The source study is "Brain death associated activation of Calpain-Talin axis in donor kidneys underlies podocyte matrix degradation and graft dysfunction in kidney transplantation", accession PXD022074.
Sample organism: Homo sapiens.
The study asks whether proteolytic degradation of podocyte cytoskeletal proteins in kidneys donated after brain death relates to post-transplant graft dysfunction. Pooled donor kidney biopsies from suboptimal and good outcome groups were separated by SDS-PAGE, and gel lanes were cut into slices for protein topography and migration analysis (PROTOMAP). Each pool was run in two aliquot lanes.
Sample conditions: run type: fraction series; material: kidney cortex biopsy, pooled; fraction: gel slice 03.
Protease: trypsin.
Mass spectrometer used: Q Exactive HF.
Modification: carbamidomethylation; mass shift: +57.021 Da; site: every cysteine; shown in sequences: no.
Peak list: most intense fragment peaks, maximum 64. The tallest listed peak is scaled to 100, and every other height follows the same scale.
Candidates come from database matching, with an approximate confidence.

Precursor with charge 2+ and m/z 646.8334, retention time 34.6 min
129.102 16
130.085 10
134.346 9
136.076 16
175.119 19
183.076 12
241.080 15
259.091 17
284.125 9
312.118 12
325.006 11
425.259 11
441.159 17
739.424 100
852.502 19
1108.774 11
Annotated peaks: y6 739.424; y1 175.119; y7 852.502; int(EE) 259.091; b4 441.159; int(EE-H2O) 241.080; b2 183.076; b3 312.118; y3 425.259; a3 284.125
Best hit: (-17.03)-QAEEIGEKLHR
How sure: firm, 99%
Close rivals: -
Mods: cyclisation to pyroglutamate on the N-terminus
Formula: C55H89N17O19
Precursor mass error: +0.1 ppm
Protein's organism: Homo sapiens
Neutral mass: 1291.652 Da
Residues the ladder does not order: Q1-A2, G6-K8, L9-H10